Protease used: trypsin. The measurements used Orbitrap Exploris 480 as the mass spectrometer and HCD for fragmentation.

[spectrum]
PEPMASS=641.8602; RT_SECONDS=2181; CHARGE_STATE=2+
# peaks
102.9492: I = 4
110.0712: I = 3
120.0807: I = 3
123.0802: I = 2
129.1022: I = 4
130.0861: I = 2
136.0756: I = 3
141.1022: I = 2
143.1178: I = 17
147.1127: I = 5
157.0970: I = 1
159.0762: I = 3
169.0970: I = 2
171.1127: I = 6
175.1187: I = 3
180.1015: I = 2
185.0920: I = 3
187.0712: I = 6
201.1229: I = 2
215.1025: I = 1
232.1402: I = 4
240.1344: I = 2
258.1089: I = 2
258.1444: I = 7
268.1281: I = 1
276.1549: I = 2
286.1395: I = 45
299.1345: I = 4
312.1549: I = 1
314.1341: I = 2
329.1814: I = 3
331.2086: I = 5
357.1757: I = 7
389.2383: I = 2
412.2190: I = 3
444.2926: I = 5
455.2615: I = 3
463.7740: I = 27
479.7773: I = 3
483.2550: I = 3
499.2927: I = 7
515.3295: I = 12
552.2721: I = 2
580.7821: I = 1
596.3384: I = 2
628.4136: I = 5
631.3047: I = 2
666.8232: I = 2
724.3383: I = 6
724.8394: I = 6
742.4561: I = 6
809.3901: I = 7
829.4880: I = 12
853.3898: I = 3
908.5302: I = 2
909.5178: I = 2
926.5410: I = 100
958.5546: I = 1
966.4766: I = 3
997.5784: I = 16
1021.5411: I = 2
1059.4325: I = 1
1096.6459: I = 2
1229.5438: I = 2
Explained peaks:
175.1187: y1 +R
232.1402: y2 +G
331.2086: y3 +V
444.2926: y4 +I
515.3295: y5 +A
628.4136: y6 +L
742.4561: y7 +N
829.4880: y8 +S
926.5410: y9 +P
463.7740: y9 2+
997.5784: y10 +A
499.2927: y10 2+
1096.6459: y11 +V
187.0712: b2 +AD
286.1395: b3 +V
357.1757: b4 +A
908.5302: y9-H2O
909.5178: y9-NH3
455.2615: y9-NH3 2+
268.1281: b3-H2O
159.0762: a2
258.1444: a3
329.1814: a4
129.1022: int. VG-CO
141.1022: int. AP-CO
143.1178: int. VA-CO
157.0970: int. VG
169.0970: int. AP
171.1127: int. VA
185.0920: int. PS
215.1025: int. DV
299.1345: int. PSN
412.2190: int. PSNL
483.2550: int. PSNLA
596.3384: int. PSNLAI
Ranked matches:
1. ADVAPSNLAIVGR [99%]
PTMs: none; Calculated mass: 1281.7041 Da; Matched intensity: 82%; Bond coverage: 11 of 12; Residues whose order the peaks leave open: A1-D2